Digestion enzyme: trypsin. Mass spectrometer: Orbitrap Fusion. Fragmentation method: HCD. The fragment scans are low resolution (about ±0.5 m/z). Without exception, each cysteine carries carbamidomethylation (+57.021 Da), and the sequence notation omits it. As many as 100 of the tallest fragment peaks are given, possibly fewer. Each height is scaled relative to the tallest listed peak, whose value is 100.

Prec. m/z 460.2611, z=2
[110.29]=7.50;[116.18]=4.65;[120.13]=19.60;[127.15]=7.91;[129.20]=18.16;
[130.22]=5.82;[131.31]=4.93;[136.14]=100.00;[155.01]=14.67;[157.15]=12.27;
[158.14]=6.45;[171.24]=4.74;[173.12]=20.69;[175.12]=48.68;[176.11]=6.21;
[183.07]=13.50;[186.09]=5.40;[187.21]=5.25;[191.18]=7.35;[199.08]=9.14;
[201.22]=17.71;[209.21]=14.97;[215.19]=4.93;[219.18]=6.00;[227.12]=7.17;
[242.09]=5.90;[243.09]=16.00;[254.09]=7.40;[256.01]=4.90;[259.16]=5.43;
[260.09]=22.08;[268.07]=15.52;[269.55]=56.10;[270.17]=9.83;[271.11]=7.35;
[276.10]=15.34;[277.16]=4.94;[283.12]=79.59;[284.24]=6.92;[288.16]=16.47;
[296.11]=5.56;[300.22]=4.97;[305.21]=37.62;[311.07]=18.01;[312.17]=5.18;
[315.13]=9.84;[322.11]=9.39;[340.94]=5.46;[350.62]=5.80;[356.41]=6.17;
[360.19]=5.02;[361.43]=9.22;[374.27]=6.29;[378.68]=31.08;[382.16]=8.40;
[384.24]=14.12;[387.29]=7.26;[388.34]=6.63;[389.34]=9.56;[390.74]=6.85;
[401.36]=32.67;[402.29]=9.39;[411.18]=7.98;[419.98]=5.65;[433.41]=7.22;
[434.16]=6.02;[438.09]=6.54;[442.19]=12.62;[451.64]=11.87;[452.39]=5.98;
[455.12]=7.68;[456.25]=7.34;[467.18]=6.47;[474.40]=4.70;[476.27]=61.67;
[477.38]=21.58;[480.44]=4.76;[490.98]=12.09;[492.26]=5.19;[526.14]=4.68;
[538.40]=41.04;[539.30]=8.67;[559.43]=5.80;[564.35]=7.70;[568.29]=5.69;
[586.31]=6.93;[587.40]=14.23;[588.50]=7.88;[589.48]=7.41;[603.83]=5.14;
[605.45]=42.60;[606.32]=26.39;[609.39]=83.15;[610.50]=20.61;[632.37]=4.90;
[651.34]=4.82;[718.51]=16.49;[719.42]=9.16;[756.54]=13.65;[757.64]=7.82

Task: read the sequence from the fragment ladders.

With m/z 460.2611 and charge 2+, the precursor has a neutral mass of 918.508 Da.

y series, reading in from the C-terminus, initial value water plus a proton (19.018):
y1 175.12: +156.10 = R
y2 288.16: +113.04 = L/I
y3 401.36: +113.20 = L/I
y4 538.40: +137.04 = H
y5 609.39: +70.99 = A
y6 756.54: +147.15 = F
Spacing between the final y ion and MH+: 162.97 = Y

For the b series, read from the N-terminus and start from a proton (1.007):
b2 311.07: +310.06 = a gap that could be F + Y, or M(+15.99) + Y
b3 382.16: +71.09 = A
b5 632.37: +250.21 = a gap that could be H + L/I, or S + Y
What is left from the last b ion to MH+ less water: 269.13 = a gap that could be L/I + R

The assignment is YFAHILR, and calculation gives its mass as 918.508 Da. Telling L from I takes more than these masses.

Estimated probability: 99%
Ion assignments: 120.13: imm(F) | 157.15: y1-18 | 175.12: y1 | 269.55: y4^2 | 283.12: a2 | 288.16: y2 | 305.21: y5^2 | 311.07: b2 | 378.68: y6^2 | 382.16: b3 | 384.24: y3-17 | 401.36: y3 | 402.29: y3 isotope | 538.40: y4 | 539.30: y4 isotope | 609.39: y5 | 610.50: y5 isotope | 632.37: b5 | 756.54: y6 | 757.64: y6 isotope